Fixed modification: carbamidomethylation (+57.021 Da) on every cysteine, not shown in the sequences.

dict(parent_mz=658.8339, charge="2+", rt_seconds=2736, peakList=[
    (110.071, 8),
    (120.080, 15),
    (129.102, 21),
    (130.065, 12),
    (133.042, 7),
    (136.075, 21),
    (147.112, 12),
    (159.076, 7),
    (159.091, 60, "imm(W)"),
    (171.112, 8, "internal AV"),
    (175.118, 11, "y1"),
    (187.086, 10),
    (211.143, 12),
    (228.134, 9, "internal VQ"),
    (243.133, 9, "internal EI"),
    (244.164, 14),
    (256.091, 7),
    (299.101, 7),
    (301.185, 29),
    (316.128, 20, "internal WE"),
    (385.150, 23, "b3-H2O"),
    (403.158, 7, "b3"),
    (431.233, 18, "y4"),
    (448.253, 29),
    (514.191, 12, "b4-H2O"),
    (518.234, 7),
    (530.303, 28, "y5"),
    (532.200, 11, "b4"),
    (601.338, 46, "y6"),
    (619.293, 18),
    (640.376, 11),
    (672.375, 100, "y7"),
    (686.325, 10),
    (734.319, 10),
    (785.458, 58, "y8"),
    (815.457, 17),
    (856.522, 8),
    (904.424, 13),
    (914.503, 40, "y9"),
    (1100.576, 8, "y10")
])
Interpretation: ESWEIAAVQAGR
Estimated confidence: 0.99
PTMs: none
Molecular formula: C57H89N17O19
Calculated mass: 1315.6521 Da
Precursor mass error: +0.9 ppm
Explained intensity: 61%
Bonds covered: 8 of 11
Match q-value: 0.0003
From protein: Probable aminopeptidase NPEPL1 (LOC116306163, A0A6P8IY42)
Residues: 385-396
Measured neutral mass: 1315.653 Da
Residues the ladder does not order: E1-S2, Q9-G11

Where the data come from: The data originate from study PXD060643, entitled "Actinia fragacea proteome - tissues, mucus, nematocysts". Taxonomy: Actinia fragacea. Sample conditions: extract: SDT buffer protein extract, trypsin digest. Digested with trypsin. The experiment used Q Exactive HF as its mass spectrometer.